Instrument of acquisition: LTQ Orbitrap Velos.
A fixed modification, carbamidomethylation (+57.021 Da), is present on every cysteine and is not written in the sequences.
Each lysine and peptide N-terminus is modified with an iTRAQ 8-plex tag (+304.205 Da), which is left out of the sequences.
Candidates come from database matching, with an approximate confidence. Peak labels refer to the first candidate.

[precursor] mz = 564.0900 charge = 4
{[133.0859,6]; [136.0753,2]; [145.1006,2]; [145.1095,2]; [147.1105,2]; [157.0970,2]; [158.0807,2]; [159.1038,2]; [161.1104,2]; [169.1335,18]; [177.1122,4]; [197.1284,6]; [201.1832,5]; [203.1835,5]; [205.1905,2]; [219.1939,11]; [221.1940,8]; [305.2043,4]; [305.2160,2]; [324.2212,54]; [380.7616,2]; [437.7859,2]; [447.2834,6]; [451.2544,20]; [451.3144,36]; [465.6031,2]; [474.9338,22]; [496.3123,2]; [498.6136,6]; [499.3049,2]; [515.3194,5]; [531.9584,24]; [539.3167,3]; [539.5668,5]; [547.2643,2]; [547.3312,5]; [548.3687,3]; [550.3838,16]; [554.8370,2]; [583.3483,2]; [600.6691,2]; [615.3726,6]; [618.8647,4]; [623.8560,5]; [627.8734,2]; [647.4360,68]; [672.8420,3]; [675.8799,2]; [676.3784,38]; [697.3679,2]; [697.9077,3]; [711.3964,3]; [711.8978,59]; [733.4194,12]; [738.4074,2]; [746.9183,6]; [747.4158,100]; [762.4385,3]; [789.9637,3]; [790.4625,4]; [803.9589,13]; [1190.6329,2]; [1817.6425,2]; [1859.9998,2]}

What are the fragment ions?
451.31,y1+
550.38,y2+
647.44,y3+
324.22,y3++
380.76,y4++
437.79,b2++
554.84,b4++
583.35,b5++
618.86,b6++
676.38,b7++
451.25,b7+++
711.90,b8++
474.93,b8+++
747.42,b9++
498.61,b9+++
803.96,b10++
738.41,b9-H2O++
169.13,int. PV-CO
197.13,int. PV
305.22,intact tag

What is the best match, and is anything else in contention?
  KHSFGADAAIPVK (0.99)

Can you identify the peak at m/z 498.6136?
Identity of m/z 498.6136: b9+++ - the first 9 residues (KHSFGADAA), charge 3+.

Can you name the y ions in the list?
y1, y2, y3 and y4.